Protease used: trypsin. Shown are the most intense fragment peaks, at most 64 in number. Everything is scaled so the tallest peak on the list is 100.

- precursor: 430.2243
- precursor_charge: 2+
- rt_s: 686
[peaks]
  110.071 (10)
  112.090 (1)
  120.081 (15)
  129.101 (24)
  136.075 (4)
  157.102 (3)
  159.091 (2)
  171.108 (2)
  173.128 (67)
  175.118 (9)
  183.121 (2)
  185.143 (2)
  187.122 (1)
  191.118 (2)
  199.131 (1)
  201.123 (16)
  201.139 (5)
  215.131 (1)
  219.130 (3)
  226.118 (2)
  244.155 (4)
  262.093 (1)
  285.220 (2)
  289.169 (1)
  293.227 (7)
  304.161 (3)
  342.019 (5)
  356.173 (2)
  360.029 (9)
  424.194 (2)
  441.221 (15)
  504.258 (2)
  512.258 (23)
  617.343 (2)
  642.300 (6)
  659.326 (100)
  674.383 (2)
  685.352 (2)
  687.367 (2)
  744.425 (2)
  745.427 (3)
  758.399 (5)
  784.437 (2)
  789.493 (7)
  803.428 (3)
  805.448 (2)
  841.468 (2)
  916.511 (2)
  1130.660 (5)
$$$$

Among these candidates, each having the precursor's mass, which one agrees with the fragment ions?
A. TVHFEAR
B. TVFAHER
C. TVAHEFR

The answer is B, TVFAHER.

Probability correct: 99%
Explained peaks: imm. H = 110.071, imm. F = 120.081, a2 = 173.128, y1 = 175.118, b2 = 201.123, y2 = 304.161, int. FAH = 356.173, y3-17 = 424.194, y3 = 441.221, y4 = 512.258, y5-17 = 642.300, y5 = 659.326, y6 = 758.399